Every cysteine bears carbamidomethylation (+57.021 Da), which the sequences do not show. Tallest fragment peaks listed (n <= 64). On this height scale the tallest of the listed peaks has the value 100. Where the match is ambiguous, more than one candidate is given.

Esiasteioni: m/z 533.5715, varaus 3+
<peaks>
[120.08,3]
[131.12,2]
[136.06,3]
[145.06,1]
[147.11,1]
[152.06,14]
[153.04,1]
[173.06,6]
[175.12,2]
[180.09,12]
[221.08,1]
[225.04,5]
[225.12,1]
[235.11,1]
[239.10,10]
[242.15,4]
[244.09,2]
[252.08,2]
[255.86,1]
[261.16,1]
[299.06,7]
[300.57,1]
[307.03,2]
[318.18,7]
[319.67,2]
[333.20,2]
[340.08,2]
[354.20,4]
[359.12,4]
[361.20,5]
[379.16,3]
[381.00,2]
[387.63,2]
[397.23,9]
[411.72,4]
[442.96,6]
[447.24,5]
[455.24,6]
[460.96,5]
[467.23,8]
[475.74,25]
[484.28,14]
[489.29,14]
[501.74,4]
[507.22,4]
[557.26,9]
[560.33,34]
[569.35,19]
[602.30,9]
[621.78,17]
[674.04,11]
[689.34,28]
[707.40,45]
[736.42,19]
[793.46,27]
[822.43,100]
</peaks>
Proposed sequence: LQQES(ph)PFSFHGNK
Probability: 90%
Close rivals: n/a
Modified residues: phosphorylation on S5
Error: +0.0 ppm
Share of listed intensity explained: 13%
Protein: Nuclear pore complex protein Nup50 (Nup50, Q9JIH2)
Residues: 230-242
Residues whose order the peaks leave open: L1-Q2, Q3-S5, P6-F7
Annotated peaks:
ion	m/z
y1	147.11
y2	261.16
y3	318.18
y4	455.24
y5	602.30
y6	689.34
y8(2+)	467.23
b2	242.15
y9-H3PO4(2+)	501.74
b2-NH3	225.12
immonium F	120.08

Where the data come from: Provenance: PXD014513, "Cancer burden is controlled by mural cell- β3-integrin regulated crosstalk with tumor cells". The sample material stems from Mus musculus. Lysis in 8 M urea, dilution to 2 M with HEPES, trypsin digestion, Oasis-HLB desalting, TiO2 phosphopeptide enrichment; LC-MS/MS on Q Exactive Plus. Recorded for this sample: extract: TiO2 phosphopeptide enrichment. Digestion was done with trypsin. The measurements were made on Q Exactive Plus.